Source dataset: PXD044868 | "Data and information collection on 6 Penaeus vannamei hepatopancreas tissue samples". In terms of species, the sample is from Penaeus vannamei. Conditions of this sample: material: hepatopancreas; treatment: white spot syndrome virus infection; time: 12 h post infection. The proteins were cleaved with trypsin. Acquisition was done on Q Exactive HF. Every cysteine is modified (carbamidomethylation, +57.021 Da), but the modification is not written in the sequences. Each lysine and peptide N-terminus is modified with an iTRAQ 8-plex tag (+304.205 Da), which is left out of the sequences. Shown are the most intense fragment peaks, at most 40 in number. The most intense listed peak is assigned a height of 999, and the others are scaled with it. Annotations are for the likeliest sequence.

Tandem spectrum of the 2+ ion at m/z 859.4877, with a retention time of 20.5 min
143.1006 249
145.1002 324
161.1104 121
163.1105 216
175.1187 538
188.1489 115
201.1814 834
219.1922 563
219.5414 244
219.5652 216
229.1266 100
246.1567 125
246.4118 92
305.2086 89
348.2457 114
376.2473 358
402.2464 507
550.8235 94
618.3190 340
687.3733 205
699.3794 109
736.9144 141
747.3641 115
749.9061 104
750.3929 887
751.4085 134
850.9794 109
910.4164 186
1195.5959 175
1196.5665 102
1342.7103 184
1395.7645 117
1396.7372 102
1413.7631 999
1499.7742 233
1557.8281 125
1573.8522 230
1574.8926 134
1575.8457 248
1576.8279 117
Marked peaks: 175.1187 [y1]; 246.1567 [y2]; 402.2464 [y4]; 618.3190 [y6]; 747.3641 [y7]; 910.4164 [y8]; 1342.7103 [y9]; 376.2473 [b1]; 687.3733 [b7++]; 736.9144 [b8++]; 229.1266 [y2-NH3]; 850.9794 [p-NH3++]
Leading candidate: AKYESEGVAR (prob. 99%)
Chemical formula: C61[13C]14H124N20[15N]2O23; Calculated mass: 1716.9620 Da; Mass error: -0.7 ppm; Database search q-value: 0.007; Measured neutral mass: 1716.961 Da; Residues the ladder does not order: S5-E6